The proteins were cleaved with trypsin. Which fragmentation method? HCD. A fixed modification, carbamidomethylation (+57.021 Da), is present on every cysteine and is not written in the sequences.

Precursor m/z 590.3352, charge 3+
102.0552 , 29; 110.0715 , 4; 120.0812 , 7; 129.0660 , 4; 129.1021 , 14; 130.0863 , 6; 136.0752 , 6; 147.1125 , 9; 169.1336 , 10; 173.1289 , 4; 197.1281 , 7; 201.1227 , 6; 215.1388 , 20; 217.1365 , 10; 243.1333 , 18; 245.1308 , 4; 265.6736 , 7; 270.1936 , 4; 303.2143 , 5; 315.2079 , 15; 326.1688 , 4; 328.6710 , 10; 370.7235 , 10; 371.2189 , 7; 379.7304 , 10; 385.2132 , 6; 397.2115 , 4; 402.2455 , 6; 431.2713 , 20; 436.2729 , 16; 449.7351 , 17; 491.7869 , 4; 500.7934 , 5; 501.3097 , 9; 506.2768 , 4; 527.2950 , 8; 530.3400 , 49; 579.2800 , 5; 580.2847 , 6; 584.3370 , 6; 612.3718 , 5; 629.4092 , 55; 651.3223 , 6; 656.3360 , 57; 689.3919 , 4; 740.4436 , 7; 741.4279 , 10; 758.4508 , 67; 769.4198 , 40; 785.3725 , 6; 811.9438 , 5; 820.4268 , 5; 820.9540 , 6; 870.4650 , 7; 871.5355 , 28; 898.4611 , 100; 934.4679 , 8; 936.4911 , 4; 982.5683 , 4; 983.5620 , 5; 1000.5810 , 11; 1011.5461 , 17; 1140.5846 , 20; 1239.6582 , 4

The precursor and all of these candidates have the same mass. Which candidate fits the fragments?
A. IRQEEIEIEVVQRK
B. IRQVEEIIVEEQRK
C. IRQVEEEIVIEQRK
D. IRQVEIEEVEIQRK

IRQEEIEIEVVQRK, labeled A. Matched b and y ion counts: 26 for A, 5 for B, 5 for C and 5 for D.

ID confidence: 99%
Fragment ions:
102.0552,Imm-E
129.1021,y1-H2O
130.0863,y1-NH3
147.1125,y1
215.1388,internal EI-CO
243.1333,internal EI
265.6736,y4++
270.1936,b2
303.2143,y2
315.2079,y5++
328.6710,b5++
370.7235,y6-H2O++
371.2189,y6-NH3++
379.7304,y6++
385.2132,b6++
431.2713,y3
436.2729,y7++
449.7351,b7++
491.7869,y8-H2O++
500.7934,y8++
506.2768,b8++
527.2950,b4
530.3400,y4
584.3370,p-H2O+++
629.4092,y5
656.3360,b5
740.4436,y6-H2O
741.4279,y6-NH3
758.4508,y6
769.4198,b6
811.9438,b13++
870.4650,a7
871.5355,y7
898.4611,b7
982.5683,y8-H2O
1000.5810,y8
1011.5461,b8
1140.5846,b9
1239.6582,b10